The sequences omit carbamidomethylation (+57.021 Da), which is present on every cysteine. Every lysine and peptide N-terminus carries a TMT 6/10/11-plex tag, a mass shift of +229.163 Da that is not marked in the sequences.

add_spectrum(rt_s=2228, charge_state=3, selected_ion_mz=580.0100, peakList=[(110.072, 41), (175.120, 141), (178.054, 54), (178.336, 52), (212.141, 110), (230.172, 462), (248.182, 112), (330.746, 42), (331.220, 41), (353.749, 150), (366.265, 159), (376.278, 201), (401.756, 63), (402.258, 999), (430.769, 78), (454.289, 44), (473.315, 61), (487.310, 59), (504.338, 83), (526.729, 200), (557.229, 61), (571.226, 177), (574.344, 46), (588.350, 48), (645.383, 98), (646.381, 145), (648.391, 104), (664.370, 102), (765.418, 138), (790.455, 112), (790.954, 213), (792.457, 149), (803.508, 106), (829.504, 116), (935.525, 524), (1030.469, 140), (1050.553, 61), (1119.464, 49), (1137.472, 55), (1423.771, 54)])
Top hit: TKN(+0.98)GITCQK [near certain, 99%]
Formula: C66[13C]12H135N16[15N]3O22S; Calculated mass: 1737.0063 Da; Share of listed intensity explained: 51%; Bond coverage: 8 of 8; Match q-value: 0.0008; Source protein: Plasminogen (PLG, P00747); Residues: 118-126; Protein's organism: Homo sapiens; Order not shown by the fragments: none
Fragment annotation: whole tag (230.172), b1 (331.220), y1 (376.278), b3^2 (402.258), b4^2 (430.769), b5^2 (487.310), y2 (504.338), y3 (664.370), y4 (765.418), b3 (803.508), y6 (935.525), y7 (1050.553)

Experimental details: Species in the dataset: Homo sapiens and Rattus norvegicus. The study compares proteomes of wild type and Mecp2 knockout rat cortex, hippocampus and cerebrospinal fluid at postnatal day 25, cerebrospinal fluid of Rett syndrome patients before and after recombinant IGF-1 treatment, and LUHMES neurons carrying Mecp2 knockout or disease-associated point mutations. Tissue and cell samples were TMT-labelled; cerebrospinal fluid was measured label-free. Only two TMT pooled runs are deposited here. The digest was prepared with trypsin. Peptides were fragmented with HCD and the spectra were recorded on Orbitrap Fusion Lumos.